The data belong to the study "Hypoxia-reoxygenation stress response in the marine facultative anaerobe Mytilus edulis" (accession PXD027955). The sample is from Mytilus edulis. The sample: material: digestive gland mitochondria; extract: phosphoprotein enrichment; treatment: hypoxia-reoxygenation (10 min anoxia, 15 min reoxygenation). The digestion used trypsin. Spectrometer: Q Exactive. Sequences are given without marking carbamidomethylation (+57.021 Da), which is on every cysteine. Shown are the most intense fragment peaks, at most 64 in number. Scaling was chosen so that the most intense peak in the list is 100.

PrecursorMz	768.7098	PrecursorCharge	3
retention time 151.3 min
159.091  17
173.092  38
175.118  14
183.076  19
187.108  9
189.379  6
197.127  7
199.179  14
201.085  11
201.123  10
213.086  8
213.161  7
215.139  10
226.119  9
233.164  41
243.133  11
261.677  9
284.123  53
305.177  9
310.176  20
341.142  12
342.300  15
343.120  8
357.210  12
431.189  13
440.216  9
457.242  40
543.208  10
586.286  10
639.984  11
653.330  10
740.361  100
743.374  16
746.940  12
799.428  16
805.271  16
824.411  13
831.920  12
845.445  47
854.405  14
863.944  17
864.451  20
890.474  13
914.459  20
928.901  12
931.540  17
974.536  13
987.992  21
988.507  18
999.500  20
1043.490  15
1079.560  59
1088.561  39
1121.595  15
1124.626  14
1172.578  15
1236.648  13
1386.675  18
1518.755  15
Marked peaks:
310.176 → y2
457.242 → y3
586.286 → y4
740.361 → y6
854.405 → y7
799.428 → y13²⁺
863.944 → y14²⁺
914.459 → y15²⁺
987.992 → y16²⁺
201.085 → b2
440.216 → y3-NH3
183.076 → b2-H2O
1172.578 → b10-H2O
173.092 → a2
284.123 → int. PGE
431.189 → int. PGEF
864.451 → y14²⁺+i
Proposed peptides:
1. EAEFTELVRDFLNPGEFYK | high
Error: -1.5 ppm; Matched intensity: 40%; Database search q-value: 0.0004; Residues whose order the peaks leave open: E1-A2, L7-L12, P14-G15, Y18-K19